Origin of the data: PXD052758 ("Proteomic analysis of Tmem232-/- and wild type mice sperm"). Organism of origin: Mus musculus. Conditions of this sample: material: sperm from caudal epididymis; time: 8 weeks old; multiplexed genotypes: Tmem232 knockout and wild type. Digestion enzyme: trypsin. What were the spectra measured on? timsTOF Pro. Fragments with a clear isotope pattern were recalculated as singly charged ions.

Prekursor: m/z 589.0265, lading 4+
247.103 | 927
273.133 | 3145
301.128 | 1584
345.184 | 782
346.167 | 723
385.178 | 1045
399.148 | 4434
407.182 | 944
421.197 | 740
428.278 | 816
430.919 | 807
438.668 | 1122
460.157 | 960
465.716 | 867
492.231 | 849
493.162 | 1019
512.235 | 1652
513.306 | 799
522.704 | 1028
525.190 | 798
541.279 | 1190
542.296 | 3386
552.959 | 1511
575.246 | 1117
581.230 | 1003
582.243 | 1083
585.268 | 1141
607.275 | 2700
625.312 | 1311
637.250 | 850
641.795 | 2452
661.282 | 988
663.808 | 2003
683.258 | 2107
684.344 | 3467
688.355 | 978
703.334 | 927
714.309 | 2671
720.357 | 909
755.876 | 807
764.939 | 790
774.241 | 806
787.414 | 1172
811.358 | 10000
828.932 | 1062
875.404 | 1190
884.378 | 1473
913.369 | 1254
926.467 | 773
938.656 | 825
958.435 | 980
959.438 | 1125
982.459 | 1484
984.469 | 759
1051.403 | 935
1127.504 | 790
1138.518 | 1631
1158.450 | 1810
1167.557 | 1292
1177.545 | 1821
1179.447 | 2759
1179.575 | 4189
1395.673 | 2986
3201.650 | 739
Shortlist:
* HYPVQMKPGEDLFPEDEHGK [probable, 90%]
Modifications: none
Calculated mass: 2352.0845 Da
Cleavages seen: 8 of 19
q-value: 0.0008
Protein: Aldo-keto reductase family 1, member C19 (Akr1c19, G3X9Y6)
Position in protein: 117-136
Taxon: Mus musculus
Order taken from the database: H1-Y2, P3-Q5, M6-E10, D16-K20
Peak identities: 585.268 y5 | 714.309 y6 +E | 811.358 y7 +P | 958.435 y8 +F | 301.128 b2 +HY | 625.312 b5 +PVQ | 1167.557 b10 | 641.795 b11(2+) +D | 1395.673 b12 +L | 273.133 a2 | 399.148 int. PGED | 512.235 int. PGEDL | 959.438 y8 isotope